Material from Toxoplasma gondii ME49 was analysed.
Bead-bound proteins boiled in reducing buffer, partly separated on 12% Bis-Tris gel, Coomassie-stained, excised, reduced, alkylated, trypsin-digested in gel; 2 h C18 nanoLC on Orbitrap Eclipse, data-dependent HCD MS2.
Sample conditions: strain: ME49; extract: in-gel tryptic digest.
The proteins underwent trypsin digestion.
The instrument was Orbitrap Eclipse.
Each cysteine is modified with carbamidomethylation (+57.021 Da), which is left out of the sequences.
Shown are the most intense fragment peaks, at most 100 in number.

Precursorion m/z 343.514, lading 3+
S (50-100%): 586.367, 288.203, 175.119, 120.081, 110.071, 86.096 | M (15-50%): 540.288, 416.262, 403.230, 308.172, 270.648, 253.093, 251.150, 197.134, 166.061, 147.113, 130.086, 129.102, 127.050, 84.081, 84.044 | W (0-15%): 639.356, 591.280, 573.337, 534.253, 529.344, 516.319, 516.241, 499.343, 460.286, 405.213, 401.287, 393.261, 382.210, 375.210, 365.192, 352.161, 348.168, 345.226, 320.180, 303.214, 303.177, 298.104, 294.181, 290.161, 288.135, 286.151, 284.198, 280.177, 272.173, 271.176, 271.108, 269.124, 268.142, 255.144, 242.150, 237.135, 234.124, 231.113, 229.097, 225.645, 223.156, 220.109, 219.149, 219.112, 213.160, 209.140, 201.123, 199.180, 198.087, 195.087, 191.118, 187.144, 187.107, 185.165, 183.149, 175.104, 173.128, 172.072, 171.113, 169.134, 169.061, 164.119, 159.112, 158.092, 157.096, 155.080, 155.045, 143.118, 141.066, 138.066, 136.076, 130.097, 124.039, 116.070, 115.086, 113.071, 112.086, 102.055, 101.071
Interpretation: GNAFVHDLR, 99%
PTMs: none | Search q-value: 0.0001 | Species: Toxoplasma gondii | Precursor neutral mass: 1027.520 Da
Annotated peaks: 86.096: imm. L/I, 110.071: imm. H, 112.086: imm. R-17, 120.081: imm. F, 155.045: b_2-17, 158.092: y_1-17, 172.072: b_2, 175.119: y_1, 270.648: y_4^2+, 271.176: y_2-17, 288.203: y_2, 320.180: y_5^2+, 352.161: int VHD, 403.230: y_3, 540.288: y_4, 639.356: y_5